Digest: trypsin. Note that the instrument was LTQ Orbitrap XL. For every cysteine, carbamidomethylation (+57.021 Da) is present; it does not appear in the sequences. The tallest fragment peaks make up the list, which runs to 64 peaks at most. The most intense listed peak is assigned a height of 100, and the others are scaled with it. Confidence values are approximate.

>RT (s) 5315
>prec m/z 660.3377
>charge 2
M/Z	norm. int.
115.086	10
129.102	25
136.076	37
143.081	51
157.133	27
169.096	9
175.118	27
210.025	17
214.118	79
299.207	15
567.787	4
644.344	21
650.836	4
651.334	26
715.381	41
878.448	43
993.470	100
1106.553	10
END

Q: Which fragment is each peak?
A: {"175.118": "y1", "644.344": "y5", "715.381": "y6", "878.448": "y7", "993.470": "y8", "1106.553": "y9", "143.081": "b2", "214.118": "b3", "115.086": "a2", "651.334": "prec-18^2", "136.076": "imm Y"}

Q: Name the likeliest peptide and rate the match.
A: AAAIDYANQNIR (secure)

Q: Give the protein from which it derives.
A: Oxidoreductase, short chain dehydrogenase/reductase family (PP_1946, Q88LI6), residues 172 to 183.